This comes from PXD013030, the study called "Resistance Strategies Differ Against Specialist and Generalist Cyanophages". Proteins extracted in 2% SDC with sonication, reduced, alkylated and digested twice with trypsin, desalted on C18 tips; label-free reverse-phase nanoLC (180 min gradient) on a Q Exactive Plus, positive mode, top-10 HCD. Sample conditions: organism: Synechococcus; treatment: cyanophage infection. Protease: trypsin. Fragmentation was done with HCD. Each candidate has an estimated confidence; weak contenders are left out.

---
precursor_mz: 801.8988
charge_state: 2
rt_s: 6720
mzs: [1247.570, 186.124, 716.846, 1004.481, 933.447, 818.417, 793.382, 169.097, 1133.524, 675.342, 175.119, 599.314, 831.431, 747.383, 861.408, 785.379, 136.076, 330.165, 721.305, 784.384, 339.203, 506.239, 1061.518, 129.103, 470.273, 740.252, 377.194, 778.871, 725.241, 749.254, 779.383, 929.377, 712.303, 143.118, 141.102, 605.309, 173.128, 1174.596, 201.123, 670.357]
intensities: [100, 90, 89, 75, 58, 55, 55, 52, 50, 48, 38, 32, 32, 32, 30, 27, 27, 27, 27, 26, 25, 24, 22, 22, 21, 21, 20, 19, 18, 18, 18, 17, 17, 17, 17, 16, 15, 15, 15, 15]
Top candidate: GLK[Carbamidomethyl]NEADAAAVEAMR [likely, 80%]; alternatively [Carbamidomethyl]-GLKNEADAAAVEAMR [long shot, 10%]
Neutral mass: 1601.783 Da
Peak assignments, taking the likeliest candidate: 1247.57 [y12+], 716.85 [y13++], 1004.48 [y10+], 933.45 [y9+], 818.42 [y8+], 793.38 [precursor-NH3++], 1133.52 [y11+], 175.12 [y1+], 599.31 [b5+], 747.38 [y7+], 785.38 [b7+], 339.20 [b3-NH3+], 506.24 [y4+], 470.27 [b4+], 377.19 [y3+], 143.12 [a2+], 605.31 [y5+], 670.36 [b6+]